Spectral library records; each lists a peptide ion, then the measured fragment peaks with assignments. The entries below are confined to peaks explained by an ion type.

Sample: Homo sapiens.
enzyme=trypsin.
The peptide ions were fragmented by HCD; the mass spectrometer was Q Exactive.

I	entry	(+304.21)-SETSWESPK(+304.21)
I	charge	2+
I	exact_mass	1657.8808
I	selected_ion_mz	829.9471
Mass|I(rel) %|Annotation
159.091|6|immonium W
274.119|2|int. SW
305.214|20|intact tag
364.251|6|a1
392.246|23|b1
451.319|26|y1
493.293|7|a2
521.289|22|b2
548.372|100|y2
594.341|6|a3
604.325|2|b3-18
617.394|5|y3-18
622.336|22|b3
635.404|43|y3
681.373|6|a4
691.356|9|b4-18
709.368|36|b4
746.436|5|y4-18
764.446|17|y4
820.940|2|precursor-18^2
867.451|18|a5
877.436|8|b5-18
895.445|18|b5
950.525|9|y5
996.495|8|a6
1006.480|3|b6-18
1024.489|42|b6
1037.556|7|y6
1083.524|6|a7
1093.512|8|b7-18
1111.522|29|b7
1138.605|5|y7
1267.643|2|y8
Est. probability: 99%

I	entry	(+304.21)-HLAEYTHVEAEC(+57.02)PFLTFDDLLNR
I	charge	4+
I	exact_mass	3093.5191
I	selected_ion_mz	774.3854
Mass|I(rel) %|Annotation
102.055|8|immonium E
110.071|100|immonium H
120.081|58|immonium F
136.075|9|immonium Y
175.118|34|y1
217.133|68|int. PF-28
221.128|28|int. TF-28
221.640|8|b1^2
229.118|10|int. VE
237.134|7|int. HV
245.128|20|int. PF
249.123|8|int. TF
272.134|21|y2-17
278.181|9|b2^2
289.161|15|y2
290.080|8|int. EC(+57.02)
313.699|12|b3^2
344.144|8|int. DDL
378.128|15|int. FDD
378.221|21|b4^2
385.218|8|y3-17
402.245|16|y3
405.158|8|int. C(+57.02)PF
414.277|7|a1
442.272|44|b1
459.753|10|b5^2
462.243|14|b9^3
479.176|10|int. TFDD
485.922|13|b10^3
501.271|27|b6-18^2
510.276|12|b6^2
515.329|72|y4
528.937|9|b11^3
555.356|15|b2
569.800|30|b7-18^2
578.805|67|b7^2
626.393|14|b3
628.339|45|b8^2
630.355|54|y5
692.861|80|b9^2
728.380|50|b10^2
745.382|47|y6
755.435|21|b4
792.900|59|b11^2
872.915|24|b12^2
892.449|44|y7
918.499|16|b5
993.497|77|y8
1001.535|23|b6-18
1019.545|29|b6
1088.571|7|y9-18
1106.581|27|y9
Est. probability: 99%

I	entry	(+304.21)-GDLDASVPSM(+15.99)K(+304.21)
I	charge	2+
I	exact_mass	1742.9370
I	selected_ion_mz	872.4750
Mass|I(rel) %|Annotation
305.214|21|intact tag
362.235|7|b1
451.319|21|y1
477.262|36|b2
534.357|12|y2-64
590.346|9|b3
598.355|3|y2
621.388|6|y3-64
677.378|4|a4
685.387|2|y3
705.373|46|b4
718.441|100|y4-64
748.415|2|a5
764.428|2|y4-18
776.410|23|b5
782.439|30|y4
817.510|8|y5-64
835.447|9|a6
840.475|13|precursor-64^2
845.431|25|b6-18
863.442|50|b6
881.510|3|y5
904.542|5|y6-64
934.515|17|a7
944.499|23|b7-18
962.510|28|b7
975.578|7|y7-64
1146.595|2|b9
Est. probability: 99%